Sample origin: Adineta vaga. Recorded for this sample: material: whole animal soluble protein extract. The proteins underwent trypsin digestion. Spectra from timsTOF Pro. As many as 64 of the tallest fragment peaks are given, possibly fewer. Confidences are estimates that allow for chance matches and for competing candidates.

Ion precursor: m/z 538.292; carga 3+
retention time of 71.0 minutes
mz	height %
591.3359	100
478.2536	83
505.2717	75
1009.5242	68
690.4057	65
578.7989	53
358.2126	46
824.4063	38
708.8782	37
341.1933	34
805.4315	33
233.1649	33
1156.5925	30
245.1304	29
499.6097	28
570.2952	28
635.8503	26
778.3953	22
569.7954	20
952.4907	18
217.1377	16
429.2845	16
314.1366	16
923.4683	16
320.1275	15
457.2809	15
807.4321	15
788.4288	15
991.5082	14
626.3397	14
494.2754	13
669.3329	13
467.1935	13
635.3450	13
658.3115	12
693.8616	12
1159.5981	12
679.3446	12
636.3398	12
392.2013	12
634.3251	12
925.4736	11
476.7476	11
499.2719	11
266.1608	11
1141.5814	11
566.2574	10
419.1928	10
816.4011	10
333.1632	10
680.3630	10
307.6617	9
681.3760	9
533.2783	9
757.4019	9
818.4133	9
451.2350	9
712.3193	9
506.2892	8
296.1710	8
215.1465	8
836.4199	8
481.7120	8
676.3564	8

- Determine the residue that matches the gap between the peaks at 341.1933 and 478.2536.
  Difference 137.0603, in line with histidine (H) (residue mass 137.0589).

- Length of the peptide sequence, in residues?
  Residues: 14.

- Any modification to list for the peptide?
  The answer is no.

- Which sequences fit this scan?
  VPFIFGFDVIHGHK
Confidence in the match: 99%

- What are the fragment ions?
  245.13 (int(PF)), 266.16 (y2-H2O), 296.17 (y5²⁺), 341.19 (y3), 358.21 (int(PFI)), 419.19 (int(GFDV)), 429.28 (a4), 457.28 (b4), 467.19 (int(FGFD)), 478.25 (y4), 505.27 (y13³⁺), 569.80 (y10-H2O²⁺), 570.30 (y10-H2O²⁺+i), 578.80 (y10²⁺), 591.34 (y5), 626.34 (y11-H2O²⁺), 635.35 (y11²⁺), 690.41 (y6), 708.88 (y12²⁺), 757.40 (y13²⁺), 805.43 (y7), 923.47 (b8), 991.51 (y9-H2O), 1009.52 (y9), 1156.59 (y10)